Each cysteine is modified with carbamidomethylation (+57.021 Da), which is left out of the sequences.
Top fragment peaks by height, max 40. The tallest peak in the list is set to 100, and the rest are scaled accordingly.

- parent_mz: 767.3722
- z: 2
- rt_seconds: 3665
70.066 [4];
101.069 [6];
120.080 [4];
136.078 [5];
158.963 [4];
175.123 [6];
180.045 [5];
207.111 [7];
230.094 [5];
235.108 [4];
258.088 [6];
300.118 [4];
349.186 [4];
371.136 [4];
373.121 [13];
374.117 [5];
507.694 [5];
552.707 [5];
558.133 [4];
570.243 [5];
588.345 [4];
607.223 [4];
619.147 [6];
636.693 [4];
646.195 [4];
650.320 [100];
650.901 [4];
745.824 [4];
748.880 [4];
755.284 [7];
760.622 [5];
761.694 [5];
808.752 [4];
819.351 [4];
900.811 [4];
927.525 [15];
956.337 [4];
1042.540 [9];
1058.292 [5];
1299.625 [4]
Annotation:
70.066 Imm-P
136.078 Imm-Y
207.111 a2
230.094 int. PC-CO
235.108 b2
258.088 int. PC
588.345 y6
607.223 b5
650.320 y12 2+
927.525 y9
1042.540 y10
1299.625 y12
Best candidate: AYPCDPIEVATAAR (confidence 90%)
Elemental formula: C66H104N18O22S
Bond coverage: 4 of 13
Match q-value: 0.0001
From protein: Triosephosphate isomerase (tpiA, I3R4B5)
Location: 9-22
Organism: Haloferax mediterranei
Precursor neutral mass: 1532.730 Da
Order not fixed by the main ion series: A1-Y2, P3-C4, P6-E8, V9-R14

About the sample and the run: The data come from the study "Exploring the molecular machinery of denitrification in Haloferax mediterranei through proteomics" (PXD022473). Taxon: Haloferax mediterranei ATCC 33500. Membrane pellet solubilised with Triton X-100, enriched by DEAE-Sepharose then Q-Sepharose; TCA precipitation, reduction, alkylation, trypsin in-solution digestion, C18 desalting; Agilent 1290 LC with AdvanceBio peptide mapping column, 6550 QTOF, positive ESI, Auto MS/MS top 20. Experimental condition: strain: R-4 (ATCC 33500); material: membrane fraction (detergent micelles); genotype: wild type; treatment: anaerobic with 50 mM nitrate (denitrifying); time: 6 days anaerobic incubation; medium: 20% salt water with 0.5% yeast extract; extract: Triton X-100 solubilised membrane proteins; method: reversed-phase peptide LC, positive ESI QTOF, Auto MS/MS. enzyme=trypsin. The fragments were produced by CID.